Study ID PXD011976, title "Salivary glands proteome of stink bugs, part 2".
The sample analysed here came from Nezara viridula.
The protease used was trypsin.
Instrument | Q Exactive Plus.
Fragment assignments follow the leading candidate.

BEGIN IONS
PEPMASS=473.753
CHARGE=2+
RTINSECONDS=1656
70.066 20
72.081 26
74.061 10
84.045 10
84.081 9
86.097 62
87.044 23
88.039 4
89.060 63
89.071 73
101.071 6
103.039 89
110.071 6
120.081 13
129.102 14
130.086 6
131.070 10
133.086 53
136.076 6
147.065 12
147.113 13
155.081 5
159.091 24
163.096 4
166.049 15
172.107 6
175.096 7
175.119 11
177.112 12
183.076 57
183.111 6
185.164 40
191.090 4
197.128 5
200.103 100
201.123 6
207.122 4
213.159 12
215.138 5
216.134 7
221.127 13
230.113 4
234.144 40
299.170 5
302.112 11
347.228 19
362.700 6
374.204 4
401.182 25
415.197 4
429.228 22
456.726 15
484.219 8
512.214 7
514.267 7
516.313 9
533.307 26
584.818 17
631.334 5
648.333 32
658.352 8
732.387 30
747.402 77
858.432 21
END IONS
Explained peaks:
* 147.113 = y1 +K
* 234.144 = y2 +S
* 347.228 = y3 +L
* 533.307 = y4 +W
* 648.333 = y5 +D
* 747.402 = y6 +V
* 374.204 = y6^2
* 200.103 = b2 +AQ
* 299.170 = b3 +V
* 129.102 = y1-H2O
* 130.086 = y1-NH3
* 216.134 = y2-H2O
* 858.432 = y7-NH3
* 429.228 = y7-H2O^2
* 183.076 = b2-NH3
* 172.107 = a2
* 183.111 = internal LS-H2O
* 201.123 = internal LS
* 302.112 = internal DW
* 401.182 = internal VDW
* 415.197 = internal DWL
* 514.267 = internal VDWL
* 72.081 = imm. V
* 84.045 = imm. Q-NH3
* 84.081 = imm. K-NH3
* 86.097 = imm. L/I
* 88.039 = imm. D
* 101.071 = imm. Q
* 159.091 = imm. W
Peptide matches:
#1 AQVDWLSK (99%)
Chemical formula: C43H67N11O13
Theoretical neutral mass: 945.4920 Da
Bonds covered: 6 of 7
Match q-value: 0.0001
Source protein: Citrate synthase (NEZAVI_LOCUS5945, A0A9P0H5E6)
Protein's organism: Nezara viridula
Precursor neutral mass: 945.491 Da